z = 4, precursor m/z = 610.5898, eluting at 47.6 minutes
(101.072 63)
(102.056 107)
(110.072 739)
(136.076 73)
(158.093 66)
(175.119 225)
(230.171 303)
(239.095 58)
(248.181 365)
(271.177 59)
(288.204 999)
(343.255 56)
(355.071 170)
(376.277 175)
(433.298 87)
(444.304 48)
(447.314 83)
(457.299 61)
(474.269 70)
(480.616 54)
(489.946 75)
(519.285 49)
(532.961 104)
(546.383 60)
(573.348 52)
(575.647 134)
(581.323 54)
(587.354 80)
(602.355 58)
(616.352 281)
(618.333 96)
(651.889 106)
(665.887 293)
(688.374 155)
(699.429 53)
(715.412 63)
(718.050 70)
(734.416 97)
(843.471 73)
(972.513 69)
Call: [TMT6plex]-TLEDEGK[TMT6plex]VHEQQLADLR
Assignment confidence: 99%
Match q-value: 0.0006; Protein match: Myosin-9 (MYH9, A0A669EBV6); Position in protein: 1194-1210; Organism: Oreochromis niloticus
Fragment matches: immonium Q at 101.072 | immonium E at 102.056 | immonium H at 110.072 | y1-NH3+ at 158.093 | y1+ at 175.119 | intact tag at 230.171 | y2-NH3+ at 271.177 | y2+ at 288.204 | b2+ at 444.304 | y4+ at 474.269 | b9+++ at 489.946 | b10+++ at 532.961 | b3+ at 573.348 | b11+++ at 575.647 | y5+ at 587.354 | b7++ at 616.352 | b12+++ at 618.333 | b8++ at 665.887 | b4+ at 688.374 | y6+ at 715.412 | b15+++ at 718.050 | b9++ at 734.416 | y7+ at 843.471 | y8+ at 972.513

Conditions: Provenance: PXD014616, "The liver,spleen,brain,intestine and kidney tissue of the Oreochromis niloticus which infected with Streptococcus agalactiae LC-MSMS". The analysed material came from Oreochromis niloticus niloticus. Recorded for this sample: fraction: 5. Peptides were generated by digestion with trypsin. Spectra from Q Exactive, fragmentation method HCD.